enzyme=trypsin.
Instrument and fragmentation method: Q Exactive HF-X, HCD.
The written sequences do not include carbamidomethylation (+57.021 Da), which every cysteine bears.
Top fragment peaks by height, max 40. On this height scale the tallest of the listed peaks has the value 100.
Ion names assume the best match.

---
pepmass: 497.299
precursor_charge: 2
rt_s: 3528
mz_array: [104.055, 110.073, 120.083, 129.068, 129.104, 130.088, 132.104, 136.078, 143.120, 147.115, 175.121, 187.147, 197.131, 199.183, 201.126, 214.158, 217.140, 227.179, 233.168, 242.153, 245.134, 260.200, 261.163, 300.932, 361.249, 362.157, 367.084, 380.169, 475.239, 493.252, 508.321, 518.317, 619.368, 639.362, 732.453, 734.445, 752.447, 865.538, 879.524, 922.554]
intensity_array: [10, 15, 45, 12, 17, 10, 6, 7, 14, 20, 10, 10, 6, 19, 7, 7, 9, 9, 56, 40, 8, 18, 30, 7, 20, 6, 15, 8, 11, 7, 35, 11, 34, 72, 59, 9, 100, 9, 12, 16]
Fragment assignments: 147.115: y1 | 260.200: y2 | 361.249: y3 | 508.321: y4 | 639.362: y5 | 752.447: y6 | 865.538: y7 | 922.554: y8 | 129.068: b2 | 242.153: b3 | 129.104: y1-H2O | 130.088: y1-NH3 | 214.158: a3 | 199.183: int. IL-CO | 217.140: int. LM-CO | 227.179: int. IL | 245.134: int. LM | 362.157: int. MFT-H2O | 380.169: int. MFT | 493.252: int. LMFT | 104.055: imm. M | 120.083: imm. F
Likeliest peptide: AGILMFTLK
Estimated confidence: 0.99
Modified residues: none
Molecular formula: C47H80N10O11S
Calculated mass: 992.5729 Da
Explained intensity: 61%
Bonds covered: 8 of 8
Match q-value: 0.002
Neutral mass: 992.583 Da
Specificity: one end was not made by the enzyme
Order not fixed by the main ion series: none